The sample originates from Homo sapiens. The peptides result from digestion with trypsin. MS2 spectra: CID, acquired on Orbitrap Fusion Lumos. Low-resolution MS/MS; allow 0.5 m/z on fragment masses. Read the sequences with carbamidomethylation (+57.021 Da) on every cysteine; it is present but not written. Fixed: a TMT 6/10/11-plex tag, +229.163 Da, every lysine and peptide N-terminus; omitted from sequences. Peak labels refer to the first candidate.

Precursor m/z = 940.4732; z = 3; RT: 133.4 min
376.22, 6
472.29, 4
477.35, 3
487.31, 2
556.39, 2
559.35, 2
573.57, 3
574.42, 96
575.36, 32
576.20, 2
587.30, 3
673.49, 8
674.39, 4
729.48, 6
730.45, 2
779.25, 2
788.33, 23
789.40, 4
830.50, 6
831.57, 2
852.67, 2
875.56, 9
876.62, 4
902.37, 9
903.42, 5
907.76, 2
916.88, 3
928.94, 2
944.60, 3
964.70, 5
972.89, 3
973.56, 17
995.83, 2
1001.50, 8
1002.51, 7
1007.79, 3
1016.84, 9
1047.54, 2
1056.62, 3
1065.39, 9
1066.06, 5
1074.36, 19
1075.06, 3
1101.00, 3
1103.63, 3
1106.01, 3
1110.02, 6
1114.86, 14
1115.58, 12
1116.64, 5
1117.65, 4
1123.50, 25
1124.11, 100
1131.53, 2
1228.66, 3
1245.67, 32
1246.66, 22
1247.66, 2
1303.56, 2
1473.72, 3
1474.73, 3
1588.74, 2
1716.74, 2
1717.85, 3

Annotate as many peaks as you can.
mz,ion
376.22,y1
477.35,y2
574.42,y3
673.49,y4
875.56,y6
1103.63,y8
472.29,b2
559.35,b3
729.48,b5
830.50,b6
944.60,b7
1001.50,b8
1116.64,b9
1245.67,b10
1473.72,b12
1588.74,b13
1716.74,b14
1016.84,b17^2+
1074.36,b18^2+
1123.50,b19^2+
556.39,y3-H2O
1228.66,b10-NH3
1114.86,b19-H2O^2+
788.33,y12^2+ or y5
1065.39,b18-H2O^2+ or b18-NH3^2+
575.36,y3 M+1
674.39,y4 M+1
831.57,b6 M+1
876.62,y6 M+1
1117.65,b9 M+1
1246.66,b10 M+1
1474.73,b12 M+1

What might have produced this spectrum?
LESGLTNGDEPMDQDLSDVPTK (prob. 99%)

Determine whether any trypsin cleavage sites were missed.
None.

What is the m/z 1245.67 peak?
m/z 1245.67 = b10; the first 10 residues (LESGLTNGDE), charge 1+.

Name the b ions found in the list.
b2, b3, b5, b6, b7, b8, b9, b10, b12, b13, b14, b17, b18 and b19.